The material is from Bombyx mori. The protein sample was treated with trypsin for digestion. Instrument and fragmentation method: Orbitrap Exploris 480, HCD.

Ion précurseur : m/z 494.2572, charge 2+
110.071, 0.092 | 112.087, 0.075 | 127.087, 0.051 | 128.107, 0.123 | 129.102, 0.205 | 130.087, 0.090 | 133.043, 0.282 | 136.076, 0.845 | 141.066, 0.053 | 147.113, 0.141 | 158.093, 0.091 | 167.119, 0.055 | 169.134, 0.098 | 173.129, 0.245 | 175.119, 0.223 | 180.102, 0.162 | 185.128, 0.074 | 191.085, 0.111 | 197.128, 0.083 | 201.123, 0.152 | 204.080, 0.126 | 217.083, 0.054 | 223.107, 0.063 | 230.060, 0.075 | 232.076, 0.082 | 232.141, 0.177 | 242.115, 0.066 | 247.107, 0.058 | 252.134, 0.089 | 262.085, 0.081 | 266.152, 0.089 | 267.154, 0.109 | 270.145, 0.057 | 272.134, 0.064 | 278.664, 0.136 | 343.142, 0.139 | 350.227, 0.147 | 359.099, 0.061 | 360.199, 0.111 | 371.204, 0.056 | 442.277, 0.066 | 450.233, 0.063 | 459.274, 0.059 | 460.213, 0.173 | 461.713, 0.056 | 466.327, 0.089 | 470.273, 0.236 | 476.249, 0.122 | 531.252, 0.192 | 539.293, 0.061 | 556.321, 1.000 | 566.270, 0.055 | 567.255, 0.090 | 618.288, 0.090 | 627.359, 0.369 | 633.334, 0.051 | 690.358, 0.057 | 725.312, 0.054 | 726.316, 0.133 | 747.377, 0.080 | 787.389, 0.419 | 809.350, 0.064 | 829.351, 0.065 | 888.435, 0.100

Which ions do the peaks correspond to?
112.087: R-NH3 immonium; 133.043: C(cam) immonium; 158.093: y1-NH3; 173.129: a2; 175.119: y1; 201.123: b2; 232.141: y2; 272.134: y3-NH3; 278.664: y6²⁺; 343.142: b3-H2O; 360.199: y4; 539.293: y6-NH3; 556.321: y6; 627.359: y7; 787.389: y8; 888.435: y9

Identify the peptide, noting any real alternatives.
VTC[+57.0215]APVAGGR
Confidence in the match: high, 99%

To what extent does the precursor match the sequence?
Theoretical m/z 494.2557; mass error +3.1 ppm.